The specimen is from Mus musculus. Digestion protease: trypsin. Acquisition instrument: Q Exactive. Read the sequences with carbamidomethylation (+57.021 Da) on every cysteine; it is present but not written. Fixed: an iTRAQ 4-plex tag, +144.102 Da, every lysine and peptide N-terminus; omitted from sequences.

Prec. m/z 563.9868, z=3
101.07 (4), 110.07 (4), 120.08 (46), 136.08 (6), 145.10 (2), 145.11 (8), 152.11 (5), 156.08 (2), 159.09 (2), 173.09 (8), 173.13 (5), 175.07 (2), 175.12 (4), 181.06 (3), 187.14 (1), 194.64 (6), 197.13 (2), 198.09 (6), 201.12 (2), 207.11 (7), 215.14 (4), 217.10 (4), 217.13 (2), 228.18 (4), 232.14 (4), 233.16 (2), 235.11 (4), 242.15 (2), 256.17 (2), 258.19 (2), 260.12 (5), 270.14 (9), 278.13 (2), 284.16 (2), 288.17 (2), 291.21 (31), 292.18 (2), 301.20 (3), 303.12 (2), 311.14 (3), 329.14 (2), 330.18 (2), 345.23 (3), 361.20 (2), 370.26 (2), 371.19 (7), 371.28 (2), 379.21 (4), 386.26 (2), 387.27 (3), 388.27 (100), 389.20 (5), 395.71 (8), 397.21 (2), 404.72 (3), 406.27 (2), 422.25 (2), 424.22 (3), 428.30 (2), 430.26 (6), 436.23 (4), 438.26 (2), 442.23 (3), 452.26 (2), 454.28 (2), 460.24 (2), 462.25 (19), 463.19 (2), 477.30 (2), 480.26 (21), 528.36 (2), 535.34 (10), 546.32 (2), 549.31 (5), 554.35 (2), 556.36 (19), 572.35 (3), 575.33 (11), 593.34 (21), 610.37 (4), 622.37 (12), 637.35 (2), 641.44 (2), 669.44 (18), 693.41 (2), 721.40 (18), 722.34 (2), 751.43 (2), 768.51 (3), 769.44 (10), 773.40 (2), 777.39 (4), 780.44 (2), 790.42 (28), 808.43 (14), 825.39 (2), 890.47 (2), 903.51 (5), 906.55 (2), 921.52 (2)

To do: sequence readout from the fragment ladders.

The precursor, m/z 563.9868 with charge state 3+, has neutral mass 1688.939 Da.

y series, C-terminal end first, starting from the mass of water plus a proton (19.018):
y1 291.21: +272.19 = K(+144.10)
y2 388.27: +97.06 = P
y3 535.34: +147.07 = F
y4 622.37: +87.03 = S
y5 769.44: +147.07 = F
The last y ion falls 920.51 short of MH+, which corresponds to a gap (residues unknown)

b ladder, starting at 1.007 for a proton, read from the N-terminus:
b1 232.14: +231.13 = S with the terminal +144.10
b2 379.21: +147.07 = F
b3 480.26: +101.05 = T
b4 593.34: +113.08 = L/I
b5 721.40: +128.06 = Q
b6 808.43: +87.03 = S
b7 921.52: +113.09 = L/I

SFTLQSLFSFPK, calculated mass 1688.938 Da, is the peptide that was matched. The mass differences alone cannot distinguish L from I.

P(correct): 0.99
Peak annotations: 291.21 y1+, 388.27 y2+, 194.64 y2++, 535.34 y3+, 622.37 y4+, 769.44 y5+, 549.31 y8++, 232.14 b1+, 379.21 b2+, 480.26 b3+, 593.34 b4+, 721.40 b5+, 808.43 b6+, 921.52 b7+, 370.26 y2-H2O+, 751.43 y5-H2O+, 361.20 b2-H2O+, 462.25 b3-H2O+, 575.33 b4-H2O+, 790.42 b6-H2O+, 903.51 b7-H2O+, 452.26 a3+, 693.41 a5+, 780.44 a6+, 173.13 int. SL-CO, 187.14 int. TL-CO, 197.13 int. TL-H2O, 201.12 int. SL, 207.11 int. FS-CO, 215.14 int. TL, 217.10 int. FS-H2O, 235.11 int. FS, 242.15 int. LQ, 101.07 imm. Q, 120.08 imm. F, 145.11 intact tag